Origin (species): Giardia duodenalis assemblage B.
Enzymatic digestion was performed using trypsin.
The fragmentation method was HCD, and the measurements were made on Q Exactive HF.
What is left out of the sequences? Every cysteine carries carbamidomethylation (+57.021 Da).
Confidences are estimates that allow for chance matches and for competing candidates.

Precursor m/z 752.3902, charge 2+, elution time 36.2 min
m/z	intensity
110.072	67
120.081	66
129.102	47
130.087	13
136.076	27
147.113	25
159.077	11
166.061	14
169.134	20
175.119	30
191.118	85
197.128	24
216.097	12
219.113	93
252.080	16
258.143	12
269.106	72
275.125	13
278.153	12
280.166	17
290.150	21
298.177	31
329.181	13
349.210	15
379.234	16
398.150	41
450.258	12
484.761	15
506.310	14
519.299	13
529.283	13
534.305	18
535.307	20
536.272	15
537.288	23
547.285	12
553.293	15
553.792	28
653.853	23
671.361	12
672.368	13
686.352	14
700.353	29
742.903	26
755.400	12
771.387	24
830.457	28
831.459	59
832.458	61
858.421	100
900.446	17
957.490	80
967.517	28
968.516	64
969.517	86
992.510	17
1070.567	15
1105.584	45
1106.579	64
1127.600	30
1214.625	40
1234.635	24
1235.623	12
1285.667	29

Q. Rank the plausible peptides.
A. AFASGLVSAYSTTTK 99%

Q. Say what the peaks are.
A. 120.081 imm. F, 129.102 y1-18, 130.087 y1-17, 136.076 imm. Y, 147.113 y1, 191.118 a2, 216.097 internal ASG, 219.113 b2, 258.143 internal SGL, 290.150 b3, 329.181 internal ASGL, 349.210 y3, 450.258 y4, 529.283 b6-18, 537.288 y5, 547.285 b6, 700.353 y6, 771.387 y7, 858.421 y8, 957.490 y9, 1070.567 y10, 1127.600 y11, 1214.625 y12, 1285.667 y13